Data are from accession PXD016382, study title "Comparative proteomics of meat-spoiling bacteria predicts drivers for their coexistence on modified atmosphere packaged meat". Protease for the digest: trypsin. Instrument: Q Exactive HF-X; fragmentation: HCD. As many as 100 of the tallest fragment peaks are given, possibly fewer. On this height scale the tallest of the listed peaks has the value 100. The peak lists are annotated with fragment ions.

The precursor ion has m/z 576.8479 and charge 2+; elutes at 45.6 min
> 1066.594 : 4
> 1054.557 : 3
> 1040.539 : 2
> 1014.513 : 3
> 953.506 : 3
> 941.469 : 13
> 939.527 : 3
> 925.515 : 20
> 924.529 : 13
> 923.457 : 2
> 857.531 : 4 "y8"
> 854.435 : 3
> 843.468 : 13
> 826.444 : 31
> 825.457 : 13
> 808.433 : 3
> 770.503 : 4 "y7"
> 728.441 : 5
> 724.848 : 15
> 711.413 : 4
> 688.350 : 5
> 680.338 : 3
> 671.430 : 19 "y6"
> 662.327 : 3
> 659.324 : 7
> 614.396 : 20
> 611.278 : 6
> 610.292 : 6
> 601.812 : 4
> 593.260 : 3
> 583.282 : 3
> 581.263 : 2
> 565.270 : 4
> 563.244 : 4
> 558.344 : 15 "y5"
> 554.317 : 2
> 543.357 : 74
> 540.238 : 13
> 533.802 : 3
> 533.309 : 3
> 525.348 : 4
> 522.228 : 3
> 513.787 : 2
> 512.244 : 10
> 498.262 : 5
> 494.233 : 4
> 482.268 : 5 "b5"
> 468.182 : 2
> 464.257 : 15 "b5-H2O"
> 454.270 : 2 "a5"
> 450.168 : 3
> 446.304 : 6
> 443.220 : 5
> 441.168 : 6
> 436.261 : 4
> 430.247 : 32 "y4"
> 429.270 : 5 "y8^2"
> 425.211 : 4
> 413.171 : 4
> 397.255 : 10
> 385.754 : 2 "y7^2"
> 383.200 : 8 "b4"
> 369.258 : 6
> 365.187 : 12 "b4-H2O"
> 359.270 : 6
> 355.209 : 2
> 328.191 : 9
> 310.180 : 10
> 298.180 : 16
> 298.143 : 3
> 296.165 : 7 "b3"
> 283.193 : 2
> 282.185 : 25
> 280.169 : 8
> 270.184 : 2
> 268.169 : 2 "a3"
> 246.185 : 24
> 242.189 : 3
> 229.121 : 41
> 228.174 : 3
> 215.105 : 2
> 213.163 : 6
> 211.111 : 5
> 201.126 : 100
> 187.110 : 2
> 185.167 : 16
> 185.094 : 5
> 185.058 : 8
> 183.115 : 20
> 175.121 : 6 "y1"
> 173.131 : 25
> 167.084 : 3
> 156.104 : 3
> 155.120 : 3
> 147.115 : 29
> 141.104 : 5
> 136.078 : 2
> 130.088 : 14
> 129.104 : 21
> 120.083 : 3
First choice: (pyro)-QALSVLKPTGR
Certainty: very likely, 90%
Modifications: cyclisation to pyroglutamate on the N-terminus
Molecular formula: C51H89N15O15
Calculated mass: 1151.6663 Da
Mass error: +13.0 ppm
Matched intensity: 14%
Residues whose order the peaks leave open: Q1-L3, P8-G10